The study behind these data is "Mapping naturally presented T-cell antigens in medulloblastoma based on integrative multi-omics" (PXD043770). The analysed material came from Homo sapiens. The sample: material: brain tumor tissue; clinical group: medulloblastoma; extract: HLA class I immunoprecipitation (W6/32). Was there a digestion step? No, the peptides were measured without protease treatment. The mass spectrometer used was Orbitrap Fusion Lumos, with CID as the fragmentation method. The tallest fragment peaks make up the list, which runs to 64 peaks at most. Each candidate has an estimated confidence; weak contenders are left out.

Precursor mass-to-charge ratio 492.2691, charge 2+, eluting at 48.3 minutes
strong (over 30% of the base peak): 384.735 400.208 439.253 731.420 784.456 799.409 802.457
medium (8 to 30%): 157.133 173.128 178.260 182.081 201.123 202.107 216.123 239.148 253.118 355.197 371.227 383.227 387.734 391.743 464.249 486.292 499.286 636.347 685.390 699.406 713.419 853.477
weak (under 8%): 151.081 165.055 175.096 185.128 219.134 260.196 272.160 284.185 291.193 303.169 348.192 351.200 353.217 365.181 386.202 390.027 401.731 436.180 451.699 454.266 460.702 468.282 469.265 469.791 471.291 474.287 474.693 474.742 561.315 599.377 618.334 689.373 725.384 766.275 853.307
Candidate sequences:
* AIYGRGIAY (firm)
Modifications: none | Molecular formula: C46H70N12O12 | Error: +0.0 ppm | Cleavages seen: 6 of 8 | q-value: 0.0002 | Source protein: Tetratricopeptide repeat protein 13 (TTC13, Q8NBP0) | Residues: 179-187
Fragment ions:
y7: 799.409
y7^2+: 400.208
b7: 731.420
b8: 802.457
y2: 253.118
y1: 182.081
y6: 636.347
a2: 157.133
b8^2+: 401.731
b2: 185.128
b6: 618.334
b3: 348.192
b5: 561.315
Likely also present: TVANIPEKI, 2+, precursor 492.79. Ions: b2 201.123, y2 260.196, b3 272.160, b4 386.202, y4 486.292, b5 499.286, y5 599.377, y6 713.419, b7 725.384, y7 784.456, b8 853.477